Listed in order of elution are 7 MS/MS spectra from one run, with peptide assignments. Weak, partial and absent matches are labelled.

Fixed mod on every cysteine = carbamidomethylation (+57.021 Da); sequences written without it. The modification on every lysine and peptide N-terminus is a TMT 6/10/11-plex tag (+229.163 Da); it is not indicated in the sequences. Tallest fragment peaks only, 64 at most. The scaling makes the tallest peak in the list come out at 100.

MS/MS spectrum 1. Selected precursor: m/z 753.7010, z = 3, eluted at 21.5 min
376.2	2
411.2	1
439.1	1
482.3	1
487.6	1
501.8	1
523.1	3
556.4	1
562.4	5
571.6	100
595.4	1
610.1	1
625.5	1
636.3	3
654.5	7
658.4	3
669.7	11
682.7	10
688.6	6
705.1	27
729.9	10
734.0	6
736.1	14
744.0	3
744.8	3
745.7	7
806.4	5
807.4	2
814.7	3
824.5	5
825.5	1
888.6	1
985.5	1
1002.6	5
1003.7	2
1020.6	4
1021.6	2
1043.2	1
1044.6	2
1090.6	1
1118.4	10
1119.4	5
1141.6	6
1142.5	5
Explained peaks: 562.4 is y11-H2O^2; 571.6 is y11^2; 636.3 is b4-H2O; 669.7 is y13^2; 736.1 is b12^2; 1020.6 is b8-H3PO4; 1021.6 is b8-H3PO4 M+1; 1044.6 is y10; 1118.4 is b8; 1119.4 is b8 M+1; 1141.6 is y11; 1142.5 is y11 M+1
Rank 1: SS[Phospho]GLST[Phospho]PVPPSAGHLAHVR
Estimated confidence: 30%
Could also be: S[Phospho]SGLST[Phospho]PVPPSAGHLAHVR [30%]; SS[Phospho]GLS[Phospho]TPVPPSAGHLAHVR [15%]; S[Phospho]SGLS[Phospho]TPVPPSAGHLAHVR [15%]
Localization is not certain.

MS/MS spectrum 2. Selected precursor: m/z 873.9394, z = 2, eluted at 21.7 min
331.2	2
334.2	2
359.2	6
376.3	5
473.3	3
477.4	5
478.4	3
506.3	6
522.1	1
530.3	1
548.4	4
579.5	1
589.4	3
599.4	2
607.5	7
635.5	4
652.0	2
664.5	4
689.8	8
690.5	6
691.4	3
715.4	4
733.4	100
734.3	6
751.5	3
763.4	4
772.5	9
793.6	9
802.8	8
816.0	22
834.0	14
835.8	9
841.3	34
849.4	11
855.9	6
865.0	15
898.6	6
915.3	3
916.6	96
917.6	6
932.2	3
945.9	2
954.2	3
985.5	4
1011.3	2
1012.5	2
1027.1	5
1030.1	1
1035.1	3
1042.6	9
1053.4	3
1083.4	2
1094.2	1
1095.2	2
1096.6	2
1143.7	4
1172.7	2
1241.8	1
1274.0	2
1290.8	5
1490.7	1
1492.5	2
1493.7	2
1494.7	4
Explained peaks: 359.2 is b1; 376.3 is y1; 477.4 is y2; 506.3 is b2; 548.4 is y3; 589.4 is b3-H2O; 607.5 is b3; 664.5 is b4; 715.4 is y4; 733.4 is b5-H2O; 734.3 is b5-H2O M+1; 751.5 is b5; 865.0 is prec-H2O^2; 898.6 is y7-H3PO4; 985.5 is y8-H3PO4; 1042.6 is y9-H3PO4; 1083.4 is y8; 1143.7 is y10-H3PO4; 1172.7 is b10-H3PO4; 1290.8 is y11-H3PO4
Rank 1: EFTGSPPSS[Phospho]ATK
Estimated confidence: 40%
Could also be: EFTGSPPS[Phospho]SATK [30%]; EFTGS[Phospho]PPSSATK [25%]
Localization is not certain.

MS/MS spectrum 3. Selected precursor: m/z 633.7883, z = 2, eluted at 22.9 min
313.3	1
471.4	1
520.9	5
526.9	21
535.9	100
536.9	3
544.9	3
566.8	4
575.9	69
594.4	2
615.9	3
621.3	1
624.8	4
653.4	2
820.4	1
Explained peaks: 471.4 is b2; 621.3 is b3-NH3; 624.8 is prec-H2O^2; 653.4 is b4-H3PO4; 820.4 is b5-H3PO4
Rank 1: QLS[Phospho]LS[Phospho]SSR
Estimated confidence: 40%
Could also be: QLS[Phospho]LSSS[Phospho]R [20%]; QLS[Phospho]LSS[Phospho]SR [20%]
Localization is not certain.

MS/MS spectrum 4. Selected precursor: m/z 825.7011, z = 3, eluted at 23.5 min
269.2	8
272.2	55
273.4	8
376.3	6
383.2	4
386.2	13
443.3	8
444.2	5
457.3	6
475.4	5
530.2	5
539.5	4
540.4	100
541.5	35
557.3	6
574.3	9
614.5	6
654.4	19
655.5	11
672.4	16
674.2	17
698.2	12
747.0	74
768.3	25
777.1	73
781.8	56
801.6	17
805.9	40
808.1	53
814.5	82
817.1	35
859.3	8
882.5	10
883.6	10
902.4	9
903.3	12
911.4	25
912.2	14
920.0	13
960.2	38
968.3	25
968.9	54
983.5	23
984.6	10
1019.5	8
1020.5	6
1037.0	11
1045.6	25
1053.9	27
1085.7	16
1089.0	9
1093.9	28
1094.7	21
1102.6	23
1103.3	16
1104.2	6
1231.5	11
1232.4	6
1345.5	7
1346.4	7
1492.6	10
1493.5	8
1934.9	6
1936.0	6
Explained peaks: 272.2 is y2; 386.2 is y3; 443.3 is y4; 457.3 is b2; 540.4 is y5; 541.5 is y5 M+1; 654.4 is y6; 672.4 is b4; 698.2 is b10-H3PO4^2; 747.0 is b10^2; 768.3 is y7; 882.5 is y8; 902.4 is y15^2; 911.4 is b13^2; 968.3 is b15-H3PO4^2 or b14^2; 983.5 is y9; 984.6 is y9 M+1; 1019.5 is b7-H3PO4; 1020.5 is b7-H3PO4 M+1; 1045.6 is b16^2; 1053.9 is b17-H3PO4^2; 1093.9 is b17-H2O^2 or b17-NH3^2; 1102.6 is b17^2; 1231.5 is b8; 1232.4 is b8 M+1; 1345.5 is b9; 1346.4 is b9 M+1; 1492.6 is b10; 1493.5 is b10 M+1; 1934.9 is b15-H3PO4; 1936.0 is b15-H3PO4 M+1
Rank 1: LNSQDS[Phospho]YNNFTNNNPGNPR
Estimated confidence: 55%
Could also be: LNSQDSY[Phospho]NNFTNNNPGNPR [40%]
Localization is not certain.

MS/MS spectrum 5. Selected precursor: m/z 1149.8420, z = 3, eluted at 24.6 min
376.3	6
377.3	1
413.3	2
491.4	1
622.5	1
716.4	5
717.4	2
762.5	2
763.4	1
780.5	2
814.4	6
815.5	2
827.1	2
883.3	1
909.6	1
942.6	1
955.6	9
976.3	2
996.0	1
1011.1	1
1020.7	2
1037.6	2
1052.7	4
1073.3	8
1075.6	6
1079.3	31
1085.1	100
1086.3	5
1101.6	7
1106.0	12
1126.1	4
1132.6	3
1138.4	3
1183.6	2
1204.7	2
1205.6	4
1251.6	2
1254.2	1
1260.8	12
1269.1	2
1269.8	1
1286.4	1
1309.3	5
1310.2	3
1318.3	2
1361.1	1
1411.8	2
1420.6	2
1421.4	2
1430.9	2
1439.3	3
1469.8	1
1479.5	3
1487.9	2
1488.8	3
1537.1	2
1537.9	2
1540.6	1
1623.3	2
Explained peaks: 376.3 is y1; 377.3 is y1 M+1; 716.4 is b5-H3PO4; 717.4 is b5-H3PO4 M+1; 814.4 is b5; 815.5 is b5 M+1; 1183.6 is b9-H2O; 1260.8 is b18-H2O^2; 1420.6 is y22-H3PO4^2; 1487.9 is b23-H3PO4^2
Rank 1: NS[Phospho]STDQGSDEEGS[Phospho]LQKEQESAMDK
Estimated confidence: 40%
Could also be: NSS[Phospho]TDQGSDEEGS[Phospho]LQKEQESAMDK [20%]; NS[Phospho]STDQGS[Phospho]DEEGSLQKEQESAMDK [20%]; NSS[Phospho]TDQGS[Phospho]DEEGSLQKEQESAMDK [10%]
Localization is not certain.

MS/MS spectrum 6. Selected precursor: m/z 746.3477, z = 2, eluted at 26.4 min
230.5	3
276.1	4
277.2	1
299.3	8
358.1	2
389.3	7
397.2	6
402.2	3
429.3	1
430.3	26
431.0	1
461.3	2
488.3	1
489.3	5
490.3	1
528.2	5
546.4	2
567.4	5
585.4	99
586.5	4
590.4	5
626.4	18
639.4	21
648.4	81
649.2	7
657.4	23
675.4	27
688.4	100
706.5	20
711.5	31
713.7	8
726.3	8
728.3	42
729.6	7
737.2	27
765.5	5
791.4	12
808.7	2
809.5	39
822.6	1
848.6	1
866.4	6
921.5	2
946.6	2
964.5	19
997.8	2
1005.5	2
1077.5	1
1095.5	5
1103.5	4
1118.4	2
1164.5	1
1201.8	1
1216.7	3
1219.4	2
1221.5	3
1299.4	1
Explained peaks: 276.1 is y2; 389.3 is y3; 397.2 is b1; 430.3 is b2-H3PO4; 528.2 is b2; 567.4 is y5-H2O; 585.4 is y5; 586.5 is y5 M+1; 726.3 is b4; 737.2 is prec-H2O^2; 809.5 is b5-H3PO4; 866.4 is y8-H3PO4; 964.5 is y8; 997.8 is y9-H3PO4; 1005.5 is b7-H3PO4; 1077.5 is y9-H2O; 1095.5 is y9; 1103.5 is b7; 1216.7 is b8
Rank 1: S[Phospho]MPTT[Phospho]PVLTR
Estimated confidence: 98%

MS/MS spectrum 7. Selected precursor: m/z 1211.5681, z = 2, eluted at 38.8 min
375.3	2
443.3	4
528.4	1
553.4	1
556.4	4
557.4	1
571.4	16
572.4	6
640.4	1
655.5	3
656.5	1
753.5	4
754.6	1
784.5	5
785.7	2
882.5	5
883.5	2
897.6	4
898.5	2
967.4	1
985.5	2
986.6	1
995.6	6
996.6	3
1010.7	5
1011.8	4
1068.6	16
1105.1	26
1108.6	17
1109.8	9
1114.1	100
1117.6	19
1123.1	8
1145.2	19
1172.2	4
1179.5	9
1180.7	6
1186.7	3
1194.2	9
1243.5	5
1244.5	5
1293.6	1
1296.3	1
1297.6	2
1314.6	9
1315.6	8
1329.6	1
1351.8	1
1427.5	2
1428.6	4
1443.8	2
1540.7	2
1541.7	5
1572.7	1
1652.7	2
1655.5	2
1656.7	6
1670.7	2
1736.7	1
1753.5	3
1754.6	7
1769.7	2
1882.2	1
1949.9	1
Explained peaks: 375.3 is y3; 443.3 is b3-H3PO4; 556.4 is b4-H3PO4; 557.4 is b4-H3PO4 M+1; 571.4 is y5; 572.4 is y5 M+1; 640.4 is y6-H3PO4; 655.5 is b5-H3PO4; 656.5 is b5-H3PO4 M+1; 753.5 is b5; 754.6 is b5 M+1; 784.5 is b6-H3PO4; 785.7 is b6-H3PO4 M+1; 882.5 is b6; 883.5 is b6 M+1; 897.6 is b7-H3PO4; 985.5 is y8; 986.6 is y8 M+1; 995.6 is b7; 996.6 is b7 M+1; 1010.7 is b8-H3PO4; 1108.6 is b8; 1109.8 is b8 M+1; 1179.5 is b9; 1180.7 is b9 M+1; 1186.7 is y11; 1243.5 is y12; 1293.6 is b11; 1297.6 is y13-NH3; 1314.6 is y13; 1315.6 is y13 M+1; 1329.6 is y14-H3PO4; 1427.5 is y14; 1540.7 is y15; 1652.7 is y16-NH3; 1949.9 is b18-H3PO4
Rank 1: SGS[Phospho]IVELIAGGGSSCS[Phospho]PVLSR
Estimated confidence: 60%
Could also be: S[Phospho]GSIVELIAGGGSSCS[Phospho]PVLSR [35%]
Localization is not certain.

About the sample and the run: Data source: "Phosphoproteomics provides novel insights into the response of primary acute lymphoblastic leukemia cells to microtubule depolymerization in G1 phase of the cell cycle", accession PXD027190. The sample material stems from Homo sapiens. The study asks which protein expression and phosphorylation changes follow microtubule depolymerization by vincristine in G1-phase primary acute lymphoblastic leukemia cells. Elutriated G1 cells were treated with vehicle or vincristine for 12 h, with or without palbociclib pretreatment to block death induction, in biological triplicate and measured by TMT-multiplexed phosphoproteomics and total proteomics. The sample: strain: ALL-5 primary acute lymphoblastic leukemia cells; material: cells (G1 phase, elutriated); health: acute lymphoblastic leukemia; medium: Iscove's Modified Dulbecco's Medium with supplements; extract: phosphopeptide enriched (TiO2 and Fe-NTA). Cleaved with trypsin. What were the spectra measured on? Orbitrap Fusion Lumos. Fragment masses are of low resolution, good to about 0.5 m/z.